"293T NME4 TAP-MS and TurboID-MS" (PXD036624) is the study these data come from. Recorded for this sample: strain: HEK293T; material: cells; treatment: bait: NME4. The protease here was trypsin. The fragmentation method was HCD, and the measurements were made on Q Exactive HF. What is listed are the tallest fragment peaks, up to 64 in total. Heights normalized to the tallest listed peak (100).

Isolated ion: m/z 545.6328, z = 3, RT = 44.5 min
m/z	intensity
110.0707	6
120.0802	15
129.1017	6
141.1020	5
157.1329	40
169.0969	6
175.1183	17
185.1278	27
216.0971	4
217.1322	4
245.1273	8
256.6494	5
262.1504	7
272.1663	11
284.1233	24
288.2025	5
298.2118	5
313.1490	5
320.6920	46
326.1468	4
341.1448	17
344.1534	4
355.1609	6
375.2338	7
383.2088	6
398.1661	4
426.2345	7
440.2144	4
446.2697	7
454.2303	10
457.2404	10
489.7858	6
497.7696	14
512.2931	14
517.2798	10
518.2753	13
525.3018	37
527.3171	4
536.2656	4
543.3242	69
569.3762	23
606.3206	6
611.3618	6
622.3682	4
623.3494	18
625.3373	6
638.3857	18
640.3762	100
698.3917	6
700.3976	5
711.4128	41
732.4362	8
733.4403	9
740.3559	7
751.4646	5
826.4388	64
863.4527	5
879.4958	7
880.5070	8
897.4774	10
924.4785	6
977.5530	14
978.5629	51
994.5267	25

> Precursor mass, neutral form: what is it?
That works out to 1633.877 Da: (m/z − 1.00728) × 3.

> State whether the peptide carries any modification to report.
No modification to report.

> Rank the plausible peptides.
ALIGATNPADAPPGTIR
Match probability: 0.99

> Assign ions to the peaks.
175.1183 (y1), 288.2025 (y2), 446.2697 (y4), 543.3242 (y5), 272.1663 (y5 2+), 640.3762 (y6), 320.6920 (y6 2+), 711.4128 (y7), 826.4388 (y8), 897.4774 (y9), 994.5267 (y10), 497.7696 (y10 2+), 185.1278 (b2), 298.2118 (b3), 527.3171 (b6), 924.4785 (b10), 622.3682 (y6-H2O), 623.3494 (b7-H2O), 157.1329 (a2), 141.1020 (int PA-CO), 169.0969 (int PA), 216.0971 (int TN), 284.1233 (int PAD), 313.1490 (int TNP), 344.1534 (int GATN), 355.1609 (int PADA), 398.1661 (int NPAD)

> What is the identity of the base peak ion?
Ion y6 is the peak at m/z 640.3762: the last 6 residues (PPGTIR), charge 1+.

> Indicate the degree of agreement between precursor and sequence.
The calculated m/z equals 545.6335; accordingly, the error equals -1.3 ppm.